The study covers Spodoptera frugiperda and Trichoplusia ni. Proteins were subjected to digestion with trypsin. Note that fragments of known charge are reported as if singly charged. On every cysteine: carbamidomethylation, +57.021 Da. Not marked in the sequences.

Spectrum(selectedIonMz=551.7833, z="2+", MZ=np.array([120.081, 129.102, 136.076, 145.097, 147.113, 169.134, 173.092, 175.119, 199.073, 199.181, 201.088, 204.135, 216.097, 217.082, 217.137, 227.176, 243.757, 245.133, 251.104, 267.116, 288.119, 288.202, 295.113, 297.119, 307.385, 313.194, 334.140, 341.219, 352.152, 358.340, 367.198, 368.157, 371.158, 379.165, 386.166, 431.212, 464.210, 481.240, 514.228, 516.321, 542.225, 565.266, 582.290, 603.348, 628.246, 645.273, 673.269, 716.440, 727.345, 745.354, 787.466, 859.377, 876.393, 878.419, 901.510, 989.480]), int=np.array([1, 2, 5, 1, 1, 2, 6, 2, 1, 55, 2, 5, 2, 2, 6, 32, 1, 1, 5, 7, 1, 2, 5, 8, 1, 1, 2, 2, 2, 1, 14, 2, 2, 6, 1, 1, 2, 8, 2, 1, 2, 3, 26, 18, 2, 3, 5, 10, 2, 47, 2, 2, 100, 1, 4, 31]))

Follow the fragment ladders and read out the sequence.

The precursor at m/z 551.7833 with charge 2+ has a neutral mass of 1101.552 Da.

y series, C-terminal residue first, counted from water plus a proton (19.018):
y1 147.113: +128.095 = K
y2 204.135: +57.022 = G
y3 367.198: +163.063 = Y
y4 481.240: +114.042 = N
y5 582.290: +101.050 = T
y6 745.354: +163.064 = Y
y7 876.393: +131.039 = M
y8 989.480: +113.087 = L/I
From the last y ion to the intact peptide (MH+): 113.08 = L/I

The match is the peptide ILMYTNYGK. Its calculated mass is 1101.553 Da. The masses do not tell L from I, so that choice is not read from the ladders.

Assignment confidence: 0.99
Annotation: y1 +K 147.113; y2 +G 204.135; y3 +Y 367.198; y4 +N 481.240; y5 +T 582.290; y6 +Y 745.354; y7 +M 876.393; y8 +L 989.480; b2 +IL 227.176; y1-18 129.102; y4-17 464.210; y5-17 565.266; y6-18 727.345; a2 199.181; int TN 216.097; int LM-28 217.137; int LM 245.133; int MY-28 267.116; int MY 295.113; int YTN 379.165; int YTNY 542.225; imm(Y) 136.076